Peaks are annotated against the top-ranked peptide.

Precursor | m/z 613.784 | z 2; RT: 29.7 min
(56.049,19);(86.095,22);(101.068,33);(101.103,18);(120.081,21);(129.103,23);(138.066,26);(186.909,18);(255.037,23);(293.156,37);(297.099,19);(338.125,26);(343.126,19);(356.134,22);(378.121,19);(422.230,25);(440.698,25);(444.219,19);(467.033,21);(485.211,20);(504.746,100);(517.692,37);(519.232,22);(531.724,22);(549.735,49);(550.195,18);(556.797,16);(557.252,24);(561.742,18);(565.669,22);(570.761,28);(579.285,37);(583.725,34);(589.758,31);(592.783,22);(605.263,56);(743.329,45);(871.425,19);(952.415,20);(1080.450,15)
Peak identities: y7 = 871.425; y8^2+ +H = 504.746; b3 +SMH = 356.134; b9 = 1080.450; y1-H2O = 129.103; b3-H2O = 338.125; b9-H2O^2+ = 531.724; precursor-NH3^2+ = 605.263; Imm-L/I = 86.095; Imm-F = 120.081
Suggested sequence: SMHQGIEFQK and a sodium ion in place of a proton (+21.982 Da), position not fixed by the fragments
Reliability: less likely, 25%
Observed mass: 1225.553 Da

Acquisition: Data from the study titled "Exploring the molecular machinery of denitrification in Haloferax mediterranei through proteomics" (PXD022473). Source species: Haloferax mediterranei ATCC 33500. Sample details: strain: R-4 (ATCC 33500); material: membrane fraction (detergent micelles); genotype: wild type; treatment: anaerobic with 50 mM nitrate (denitrifying); time: 6 days anaerobic incubation; medium: 20% salt water with 0.5% yeast extract; extract: Triton X-100 solubilised membrane proteins; method: reversed-phase peptide LC, positive ESI QTOF, Auto MS/MS. For digestion, trypsin was used. Fragmentation type: CID.